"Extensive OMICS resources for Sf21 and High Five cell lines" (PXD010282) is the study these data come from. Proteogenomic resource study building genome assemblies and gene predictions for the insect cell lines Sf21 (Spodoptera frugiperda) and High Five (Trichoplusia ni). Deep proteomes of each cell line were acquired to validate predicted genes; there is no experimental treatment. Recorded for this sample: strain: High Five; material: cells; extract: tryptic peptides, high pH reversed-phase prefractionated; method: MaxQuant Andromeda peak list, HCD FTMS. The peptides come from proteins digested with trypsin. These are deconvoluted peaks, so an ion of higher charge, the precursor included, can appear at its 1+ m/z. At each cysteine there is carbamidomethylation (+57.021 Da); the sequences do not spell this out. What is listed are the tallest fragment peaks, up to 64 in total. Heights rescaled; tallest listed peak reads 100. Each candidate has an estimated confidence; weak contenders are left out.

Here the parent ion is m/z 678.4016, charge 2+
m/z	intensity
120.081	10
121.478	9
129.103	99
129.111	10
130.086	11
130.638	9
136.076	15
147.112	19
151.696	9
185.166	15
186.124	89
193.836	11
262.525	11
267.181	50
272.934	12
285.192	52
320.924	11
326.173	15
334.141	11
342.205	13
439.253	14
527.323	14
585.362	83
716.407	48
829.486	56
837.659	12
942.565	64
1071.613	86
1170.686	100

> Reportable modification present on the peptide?
No, none to report.

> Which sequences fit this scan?
GKVELLMPDILK
Match confidence: confident, 99%

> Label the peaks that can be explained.
y1-H2O 129.103, y1-NH3 130.086, y1 147.112, b2 186.124, b3-H2O 267.181, b3 285.192, internal-PDI 326.173, internal-VEL 342.205, internal-PDIL 439.253, b5 527.323, y5 585.362, y6 716.407, y7 829.486, y8 942.565, y9 1071.613, y10 1170.686

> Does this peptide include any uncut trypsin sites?
Missed after K2; count 1.

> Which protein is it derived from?
Uncharacterized protein LOC113496498 (LOC113496498, A0A7E5VTE7, Trichoplusia ni), residues 287 to 298.